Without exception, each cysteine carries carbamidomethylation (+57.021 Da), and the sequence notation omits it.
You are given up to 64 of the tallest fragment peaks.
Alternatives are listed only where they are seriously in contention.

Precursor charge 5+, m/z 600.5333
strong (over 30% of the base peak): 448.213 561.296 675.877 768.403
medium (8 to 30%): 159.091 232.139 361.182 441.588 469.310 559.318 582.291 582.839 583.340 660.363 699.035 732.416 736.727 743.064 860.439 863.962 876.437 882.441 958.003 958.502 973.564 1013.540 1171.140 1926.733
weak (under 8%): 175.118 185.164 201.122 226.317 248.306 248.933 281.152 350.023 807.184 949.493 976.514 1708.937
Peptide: KINIKPQVDQWIFDDGKSIIVLSEGR
How sure: good
Mods: none; Molecular formula: C136H220N36O40; Precursor error: +0.5 ppm; Cleavages seen: 12 of 25; Organism: Mycolicibacterium smegmatis
Ions assigned:
159.091  W immonium
175.118  y1+
201.122  int(SI)
232.139  y2+
281.152  y5++
361.182  y3+
448.213  y4+
469.310  b4+
561.296  y5+
582.839  b10++
583.340  b10++ 13C
660.363  y6+
675.877  b11++
732.416  b12++
768.403  y14++
949.493  b16++
973.564  y9+
1013.540  b17++

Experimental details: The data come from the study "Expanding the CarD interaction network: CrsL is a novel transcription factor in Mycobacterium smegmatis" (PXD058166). The sample comes from Mycolicibacterium smegmatis. Experimental condition: material: cells; genotype: ApeB-FLAG; treatment: anhydrotetracycline induction; dose: 10 ng/mL anhydrotetracycline; time: stationary phase (24 h); medium: Middlebrook 7H9 with 0.2% glycerol and 0.05% Tween 80; extract: anti-FLAG immunoprecipitation eluate. Proteolysis was carried out with trypsin. MS/MS on Orbitrap Fusion Lumos, fragmentation by HCD.